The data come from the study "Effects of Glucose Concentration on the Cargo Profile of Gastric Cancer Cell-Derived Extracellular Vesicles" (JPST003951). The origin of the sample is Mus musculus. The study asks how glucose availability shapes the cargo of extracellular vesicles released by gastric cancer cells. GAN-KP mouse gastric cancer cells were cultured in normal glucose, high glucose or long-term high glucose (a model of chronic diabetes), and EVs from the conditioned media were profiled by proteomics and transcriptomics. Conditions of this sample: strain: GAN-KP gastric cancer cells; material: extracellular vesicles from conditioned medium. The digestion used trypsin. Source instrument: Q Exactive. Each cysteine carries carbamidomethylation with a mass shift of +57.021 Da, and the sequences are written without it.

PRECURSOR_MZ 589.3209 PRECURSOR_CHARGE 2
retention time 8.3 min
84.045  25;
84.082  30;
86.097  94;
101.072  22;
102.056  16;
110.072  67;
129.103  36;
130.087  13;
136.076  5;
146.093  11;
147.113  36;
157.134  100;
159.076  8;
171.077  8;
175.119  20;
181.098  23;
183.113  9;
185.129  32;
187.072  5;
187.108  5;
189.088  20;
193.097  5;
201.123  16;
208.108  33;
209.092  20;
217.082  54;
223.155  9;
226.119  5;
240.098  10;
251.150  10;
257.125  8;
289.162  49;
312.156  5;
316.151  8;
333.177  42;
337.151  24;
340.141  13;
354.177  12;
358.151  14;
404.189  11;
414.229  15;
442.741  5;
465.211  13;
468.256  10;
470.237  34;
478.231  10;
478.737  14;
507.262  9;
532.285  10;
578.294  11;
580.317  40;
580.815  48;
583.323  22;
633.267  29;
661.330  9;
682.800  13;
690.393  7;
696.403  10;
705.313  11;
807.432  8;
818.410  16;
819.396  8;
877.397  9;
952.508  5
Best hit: QPQQIIHGEK (prob. 0.99)
Mods: none; Formula: C51H84N16O16; Intensity explained: 58%; Bonds covered: 7 of 9; Source protein: Integrin alpha-3 (Itga3, Q62470); Protein's organism: Mus musculus; Order not fixed by the main ion series: Q1-P2, G8-E9
Assignments:
  86.097 imm. L/I
  110.072 imm. H
  580.815 parent-H2O²⁺+i
  333.177 y3
  580.317 parent-H2O²⁺
  147.113 y1
  129.103 y1-H2O
  470.237 y4
  208.108 b2-H2O
  84.082 imm. K-NH3
  84.045 imm. E-H2O
  337.151 b3-NH3
  101.072 a1
  583.323 y5
  209.092 b2-NH3
  102.056 imm. E
  414.229 b7-H2O²⁺
  465.211 b4-NH3
  130.087 y1-NH3
  354.177 b3
  578.294 b5-NH3
  251.150 int IH
  696.403 y6
  468.256 y8-NH3²⁺
  223.155 int IH-CO
  507.262 b9-H2O²⁺
  257.125 int QQ
  316.151 y3-NH3
  807.432 y7-NH3
  159.076 int GE-CO
  690.393 b6-H2O
  442.741 b8-H2O²⁺
  187.072 int GE
  226.119 b2